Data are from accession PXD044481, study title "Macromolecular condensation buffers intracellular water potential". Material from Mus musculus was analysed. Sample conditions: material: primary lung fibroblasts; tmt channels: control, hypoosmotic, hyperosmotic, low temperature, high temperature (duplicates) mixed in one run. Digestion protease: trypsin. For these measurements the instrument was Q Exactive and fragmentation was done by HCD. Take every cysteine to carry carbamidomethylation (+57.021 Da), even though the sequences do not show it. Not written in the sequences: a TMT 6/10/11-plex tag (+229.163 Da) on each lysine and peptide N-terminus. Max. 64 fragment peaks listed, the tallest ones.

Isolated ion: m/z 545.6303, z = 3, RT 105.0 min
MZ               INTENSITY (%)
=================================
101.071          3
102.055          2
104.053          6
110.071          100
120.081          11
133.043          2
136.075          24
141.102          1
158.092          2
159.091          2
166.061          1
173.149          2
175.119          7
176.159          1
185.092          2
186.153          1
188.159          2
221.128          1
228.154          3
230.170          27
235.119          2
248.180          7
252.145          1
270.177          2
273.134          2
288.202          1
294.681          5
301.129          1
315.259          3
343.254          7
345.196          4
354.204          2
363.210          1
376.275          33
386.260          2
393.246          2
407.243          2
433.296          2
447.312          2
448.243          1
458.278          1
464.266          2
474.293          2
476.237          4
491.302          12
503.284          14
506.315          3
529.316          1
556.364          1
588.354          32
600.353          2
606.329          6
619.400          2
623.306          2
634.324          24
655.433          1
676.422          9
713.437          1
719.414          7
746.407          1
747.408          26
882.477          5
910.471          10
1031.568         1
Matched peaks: 110.07 [imm(H)], 376.28 [y1], 588.35 [y3], 230.17 [whole tag], 747.41 [b4], 634.32 [b3], 136.08 [imm(Y)], 503.28 [b2], 491.30 [y2], 910.47 [b5], 343.25 [b1], 719.41 [a4], 104.05 [imm(M)], 606.33 [a3], 882.48 [a5], 294.68 [y3++], 315.26 [a1], 133.04 [imm(C(cam))], 273.13 [YH-CO internal], 235.12 [HP internal], 354.20 [y4-H2O++], 301.13 [YH internal], 363.21 [y4++]
Ranking: {"LCMLYHPDK": "high"}
Molecular formula: C68[13C]8H121N15[15N]2O18S2
Theoretical neutral mass: 1633.8726 Da
Mass error: -2.2 ppm
Matched intensity: 77%
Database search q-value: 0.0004
Protein match: DnaJ homolog subfamily C member 11 (Dnajc11, Q5U458)
Protein positions: 37-45
Protein's organism: Mus musculus
Neutral mass: 1633.869 Da
Order not fixed by the main ion series: none